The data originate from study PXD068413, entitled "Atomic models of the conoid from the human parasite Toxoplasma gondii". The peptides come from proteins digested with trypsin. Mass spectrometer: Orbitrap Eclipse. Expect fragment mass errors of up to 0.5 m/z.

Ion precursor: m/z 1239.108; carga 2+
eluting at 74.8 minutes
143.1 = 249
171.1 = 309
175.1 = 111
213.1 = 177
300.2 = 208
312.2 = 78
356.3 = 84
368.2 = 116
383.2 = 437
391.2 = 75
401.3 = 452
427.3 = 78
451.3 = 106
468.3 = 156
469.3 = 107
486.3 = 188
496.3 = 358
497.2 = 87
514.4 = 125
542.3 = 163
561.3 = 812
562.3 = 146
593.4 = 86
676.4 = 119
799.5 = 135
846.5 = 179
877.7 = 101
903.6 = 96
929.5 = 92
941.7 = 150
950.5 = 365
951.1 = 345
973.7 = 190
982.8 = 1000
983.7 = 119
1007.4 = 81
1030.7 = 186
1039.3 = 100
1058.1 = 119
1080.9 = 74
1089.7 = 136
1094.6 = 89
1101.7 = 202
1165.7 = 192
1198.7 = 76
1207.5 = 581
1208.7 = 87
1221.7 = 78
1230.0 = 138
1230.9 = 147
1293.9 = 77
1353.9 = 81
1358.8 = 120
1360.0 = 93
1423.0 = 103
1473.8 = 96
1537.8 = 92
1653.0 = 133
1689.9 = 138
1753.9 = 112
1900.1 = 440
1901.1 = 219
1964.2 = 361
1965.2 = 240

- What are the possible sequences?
  GLETLPLTDDEKATM(+15.99)GLDGLSER, probability 99%

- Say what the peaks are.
  143.1: a2 | 171.1: b2 | 175.1: y1 | 300.2: b3 | 383.2: b4-H2O | 391.2: y3 | 401.3: b4 | 486.3: a5 or y4-H2O | 496.3: b5-H2O | 497.2: b5-H2O iso1 | 514.4: b5 | 561.3: y5 | 562.3: y5 iso1 | 593.4: b6-H2O | 676.4: y6 | 846.5: y8 | 877.7: y16(2+) | 973.7: y18-H2O(2+) | 982.8: y18(2+) | 1039.3: y19(2+) | 1089.7: y20(2+) | 1094.6: y10 | 1165.7: y11 | 1230.0: parent-H2O(2+) | 1293.9: y12 | 1537.8: y14 | 1653.0: y15 | 1753.9: y16 | 1964.2: y18 | 1965.2: y18 iso1

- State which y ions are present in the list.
  y1, y3, y5, y6, y8, y10, y11, y12, y14, y15, y16, y18, y19 and y20.

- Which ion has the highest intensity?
  That's y18(2+) at m/z 982.8, in other words the last 18 residues (PLTDDEKATMGLDGLSER), charge 2+.